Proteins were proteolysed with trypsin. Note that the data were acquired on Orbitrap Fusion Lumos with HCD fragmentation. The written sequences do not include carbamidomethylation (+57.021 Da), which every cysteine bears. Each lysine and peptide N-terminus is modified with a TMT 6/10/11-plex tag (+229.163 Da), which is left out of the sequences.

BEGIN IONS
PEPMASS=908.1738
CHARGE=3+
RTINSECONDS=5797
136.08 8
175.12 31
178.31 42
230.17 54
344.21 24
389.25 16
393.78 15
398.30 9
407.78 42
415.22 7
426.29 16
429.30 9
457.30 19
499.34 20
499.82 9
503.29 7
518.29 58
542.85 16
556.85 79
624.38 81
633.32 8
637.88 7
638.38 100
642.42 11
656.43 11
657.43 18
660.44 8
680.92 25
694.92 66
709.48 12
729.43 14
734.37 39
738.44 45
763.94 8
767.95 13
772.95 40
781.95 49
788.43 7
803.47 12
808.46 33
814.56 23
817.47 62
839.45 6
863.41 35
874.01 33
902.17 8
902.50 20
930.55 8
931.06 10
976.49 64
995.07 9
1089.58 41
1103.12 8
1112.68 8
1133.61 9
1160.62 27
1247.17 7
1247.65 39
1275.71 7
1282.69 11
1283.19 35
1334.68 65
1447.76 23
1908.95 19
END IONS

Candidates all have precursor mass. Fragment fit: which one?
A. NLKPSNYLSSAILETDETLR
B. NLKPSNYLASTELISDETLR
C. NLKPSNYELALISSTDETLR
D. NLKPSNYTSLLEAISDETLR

The answer is A. How many b and y ions match? 30 for A, 18 for B, 18 for C and 16 for D.

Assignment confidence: firm, 99%
What each peak is: 638.38 b7++ | 556.85 b6++ | 694.92 b8++ | 1334.68 y12 | 976.49 y8 | 817.47 b11++ | 518.29 y4 | 230.17 whole tag | 781.95 b10++ | 738.44 b9++ | 407.78 b3++ | 1089.58 y9 | 772.95 b10-H2O++ | 1247.65 y11 | 734.37 y6 | 863.41 y7 | 808.46 b11-H2O++ | 874.01 b12++ | 175.12 y1 | 1160.62 y10 | 344.21 b1 | 814.56 b3 | 1447.76 y13 | 902.50 parent-NH3+++ | 1908.95 y17 | 457.30 b2 | 389.25 y3 | 729.43 b9-H2O++ | 931.06 b13++ isotope | 995.07 b14++ | 429.30 a2 | 499.82 b5++ | 1133.61 y18++ | 902.17 parent-H2O+++ | 136.08 Y immonium | 930.55 b13++ | 633.32 y5 | 1112.68 b6 | 1103.12 b16++